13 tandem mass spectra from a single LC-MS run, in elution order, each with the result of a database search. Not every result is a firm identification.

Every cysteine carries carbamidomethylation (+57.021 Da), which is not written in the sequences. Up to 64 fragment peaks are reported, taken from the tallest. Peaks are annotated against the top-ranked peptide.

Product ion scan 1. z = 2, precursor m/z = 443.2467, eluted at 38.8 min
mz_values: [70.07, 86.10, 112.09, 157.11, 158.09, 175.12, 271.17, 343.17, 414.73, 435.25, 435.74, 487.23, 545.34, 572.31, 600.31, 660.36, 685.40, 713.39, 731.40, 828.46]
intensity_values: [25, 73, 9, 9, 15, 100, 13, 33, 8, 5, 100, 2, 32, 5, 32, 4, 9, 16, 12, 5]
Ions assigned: none
Candidate sequences: no confident match
Neutral mass: 884.479 Da

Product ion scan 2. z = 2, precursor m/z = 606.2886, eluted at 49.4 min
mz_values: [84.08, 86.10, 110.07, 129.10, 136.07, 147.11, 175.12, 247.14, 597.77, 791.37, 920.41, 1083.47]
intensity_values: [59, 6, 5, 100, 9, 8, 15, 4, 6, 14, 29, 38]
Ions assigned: Imm-K-NH3 (84.08), Imm-Y (136.07), y1+ (175.12), p-NH3++ (597.77), y6+ (791.37), y7+ (920.41), y8+ (1083.47)
Candidate sequences:
* KYEEEVVCR (98%)
Monoisotopic mass: 1210.5652 Da | Backbone bonds with an ion: 4 of 8 | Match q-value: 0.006 | Neutral mass: 1210.563 Da

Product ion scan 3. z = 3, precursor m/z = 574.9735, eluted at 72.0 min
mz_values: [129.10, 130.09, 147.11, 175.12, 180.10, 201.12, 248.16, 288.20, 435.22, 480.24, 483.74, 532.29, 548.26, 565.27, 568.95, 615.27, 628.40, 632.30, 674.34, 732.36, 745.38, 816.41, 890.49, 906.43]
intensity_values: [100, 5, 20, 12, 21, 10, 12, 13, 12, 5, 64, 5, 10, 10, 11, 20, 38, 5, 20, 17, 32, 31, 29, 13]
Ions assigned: y1-H2O+ (129.10), y1-NH3+ (130.09), y1+ (147.11), y2+ (248.16), b9++ (483.74), y14+++ (532.29), b10++ (548.26), y6+ (628.40), b12++ (632.30), b7+ (732.36)
Candidate sequences:
* AGPNKYTPHEPAVLTK (85%)
Monoisotopic mass: 1721.9101 Da | Backbone bonds with an ion: 7 of 15 | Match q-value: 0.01 | Source protein: Sulfonate ABC transporter, periplasmic sulfonate-binding protein (PP_3636, Q88GT2) | Position in protein: 283-298 | Protein's organism: Pseudomonas putida | Neutral mass: 1721.899 Da

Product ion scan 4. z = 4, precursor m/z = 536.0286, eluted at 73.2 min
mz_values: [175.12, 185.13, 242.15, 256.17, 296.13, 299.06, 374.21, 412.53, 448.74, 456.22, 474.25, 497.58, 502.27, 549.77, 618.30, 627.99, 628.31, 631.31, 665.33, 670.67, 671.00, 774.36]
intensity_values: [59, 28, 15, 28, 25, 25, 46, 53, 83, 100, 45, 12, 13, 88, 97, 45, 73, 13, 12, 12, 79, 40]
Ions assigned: y1+ (175.12), b2+ (242.15), y3+ (374.21), y4+ (502.27), y5+ (631.31)
Candidate sequences:
* LQQLEQRKDELEEQQAR (65%)
* LQLLEQRKDEQEEQQAR (25%)
Neutral mass: 2140.085 Da

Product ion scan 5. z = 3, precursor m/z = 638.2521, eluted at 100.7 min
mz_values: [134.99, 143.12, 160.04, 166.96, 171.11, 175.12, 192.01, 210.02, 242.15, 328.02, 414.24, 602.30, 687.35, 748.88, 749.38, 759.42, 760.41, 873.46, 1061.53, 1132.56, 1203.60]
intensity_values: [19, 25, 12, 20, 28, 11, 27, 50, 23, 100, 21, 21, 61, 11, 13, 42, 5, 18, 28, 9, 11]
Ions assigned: none
Candidate sequences: not identified
Neutral mass: 1911.734 Da

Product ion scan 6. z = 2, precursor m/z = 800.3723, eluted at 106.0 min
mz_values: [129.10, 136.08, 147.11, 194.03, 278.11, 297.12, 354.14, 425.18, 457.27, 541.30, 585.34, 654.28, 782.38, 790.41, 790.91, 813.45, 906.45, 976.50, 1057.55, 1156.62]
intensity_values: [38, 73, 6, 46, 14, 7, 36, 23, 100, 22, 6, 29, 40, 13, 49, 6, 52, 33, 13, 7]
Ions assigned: none
Candidate sequences: none found
Neutral mass: 1598.730 Da

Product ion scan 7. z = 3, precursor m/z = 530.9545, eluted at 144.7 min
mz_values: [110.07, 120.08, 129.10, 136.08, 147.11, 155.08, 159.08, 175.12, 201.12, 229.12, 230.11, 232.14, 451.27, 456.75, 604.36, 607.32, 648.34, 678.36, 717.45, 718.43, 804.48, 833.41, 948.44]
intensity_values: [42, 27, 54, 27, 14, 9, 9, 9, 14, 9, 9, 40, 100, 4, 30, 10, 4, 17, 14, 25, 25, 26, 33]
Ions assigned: none
Candidate sequences: no reliable match
Neutral mass: 1589.842 Da

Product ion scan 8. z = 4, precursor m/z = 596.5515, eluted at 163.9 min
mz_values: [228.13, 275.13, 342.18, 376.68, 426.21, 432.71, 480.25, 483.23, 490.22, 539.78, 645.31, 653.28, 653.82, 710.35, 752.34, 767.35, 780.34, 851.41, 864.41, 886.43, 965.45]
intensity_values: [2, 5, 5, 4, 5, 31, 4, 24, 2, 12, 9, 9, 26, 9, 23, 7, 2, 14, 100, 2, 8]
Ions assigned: int(NL) (228.13), b2+ (275.13), int(NLN) (342.18), b6++ (376.68), b7++ (426.21), y8++ (432.71), y4+ (480.25), b8++ (483.23), b4+ (490.22), b9++ (539.78), b11-NH3++ (645.31), b5+ (653.28), b11++ (653.82), b12++ (710.35), b6+ (752.34), y7+ (767.35), b7+ (851.41), y8+ (864.41), b8+ (965.45)
Candidate sequences:
* HHNTYVVNLNNLVPGTEFEGK picked at isotope +1 (90%)
Monoisotopic mass: 2381.1764 Da | Backbone bonds with an ion: 12 of 20 | Neutral mass: 2382.177 Da (M+1 peak)

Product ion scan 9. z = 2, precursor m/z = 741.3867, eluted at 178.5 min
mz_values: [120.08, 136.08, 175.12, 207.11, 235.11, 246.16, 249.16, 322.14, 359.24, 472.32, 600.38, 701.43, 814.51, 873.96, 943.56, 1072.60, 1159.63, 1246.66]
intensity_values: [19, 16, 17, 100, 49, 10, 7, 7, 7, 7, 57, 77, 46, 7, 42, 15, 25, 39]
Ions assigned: none
Candidate sequences: unassigned
Neutral mass: 1480.759 Da

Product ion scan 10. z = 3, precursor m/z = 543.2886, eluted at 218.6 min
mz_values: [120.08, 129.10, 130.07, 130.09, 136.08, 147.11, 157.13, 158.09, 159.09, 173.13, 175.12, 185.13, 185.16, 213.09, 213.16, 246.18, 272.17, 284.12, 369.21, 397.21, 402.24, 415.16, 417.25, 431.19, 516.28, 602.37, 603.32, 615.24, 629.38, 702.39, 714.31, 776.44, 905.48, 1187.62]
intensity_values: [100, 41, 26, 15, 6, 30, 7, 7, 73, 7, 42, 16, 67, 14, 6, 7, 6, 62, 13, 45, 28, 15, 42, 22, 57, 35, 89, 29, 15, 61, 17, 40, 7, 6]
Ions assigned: y1-NH3+ (158.09), Imm-W (159.09), y1+ (175.12), a2+ (185.16), b2+ (213.16), int(PMGE) (415.16), y3+ (417.25), y4+ (603.32), int(PMGEEA) (615.24), y5+ (702.39), y10+ (1187.62)
Candidate sequences:
* LVPMGEEAVVWLER (90%)
Monoisotopic mass: 1626.8440 Da | Backbone bonds with an ion: 6 of 13 | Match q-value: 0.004 | Source protein: Tyrosine recombinase XerD (xerD, Q88MV0) | Position in protein: 179-192 | Protein's organism: Pseudomonas putida | Neutral mass: 1626.844 Da
Further peaks fit a co-eluting peptide: LAGIEQLEFNLINR (3+, m/z 543.97): b2+ (185.13), y3+ (402.24), y5+ (629.38), y6+ (776.44), y7+ (905.48)

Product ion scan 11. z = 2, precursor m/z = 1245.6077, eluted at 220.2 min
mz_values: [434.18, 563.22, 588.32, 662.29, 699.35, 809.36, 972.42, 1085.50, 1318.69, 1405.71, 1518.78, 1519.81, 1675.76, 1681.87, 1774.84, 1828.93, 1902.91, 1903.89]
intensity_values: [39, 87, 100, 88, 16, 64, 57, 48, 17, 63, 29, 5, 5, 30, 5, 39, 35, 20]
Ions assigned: b5+ (434.18), b6+ (563.22), y5+ (588.32), b7+ (662.29), y6-NH3+ (699.35), b8+ (809.36), b9+ (972.42), b10+ (1085.50), y12+ (1318.69), y13+ (1405.71), y14+ (1518.78), b16+ (1675.76), y15+ (1681.87), b17+ (1774.84), y16+ (1828.93), b18+ (1902.91)
Candidate sequences:
* (pyro)-QGGAHEVFYISGGFLEVQPNMVK (90%)
Monoisotopic mass: 2489.2049 Da | Backbone bonds with an ion: 10 of 22 | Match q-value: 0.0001 | Source protein: ATP synthase epsilon chain (atpC, Q88BX5) | Position in protein: 56-78 | Protein's organism: Pseudomonas putida | Neutral mass: 2489.201 Da

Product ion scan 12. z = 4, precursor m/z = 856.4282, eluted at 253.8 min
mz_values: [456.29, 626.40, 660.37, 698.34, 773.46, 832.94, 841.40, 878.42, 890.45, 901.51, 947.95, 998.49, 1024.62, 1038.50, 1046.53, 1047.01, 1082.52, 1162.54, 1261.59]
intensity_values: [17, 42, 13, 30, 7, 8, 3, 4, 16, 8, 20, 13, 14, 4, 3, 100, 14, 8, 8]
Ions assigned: none
Candidate sequences: none found
Neutral mass: 3421.684 Da

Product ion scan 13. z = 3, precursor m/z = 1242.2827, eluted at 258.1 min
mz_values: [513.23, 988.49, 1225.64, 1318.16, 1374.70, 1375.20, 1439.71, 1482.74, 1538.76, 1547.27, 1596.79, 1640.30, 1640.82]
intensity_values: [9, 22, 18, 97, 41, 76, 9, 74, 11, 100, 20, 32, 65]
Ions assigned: none
Candidate sequences: unknown
Neutral mass: 3723.826 Da

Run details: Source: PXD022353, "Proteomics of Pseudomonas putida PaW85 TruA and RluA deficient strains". Biological source: Pseudomonas putida KT2440. Sample details: strain: PaW85 (KT2440 isogenic); material: whole cells; genotype: truA deletion; medium: M9 glucose + casamino acids; time: mid-log phase. Peptides were produced with trypsin as the protease. Tandem mass spectra were obtained on LTQ Orbitrap XL.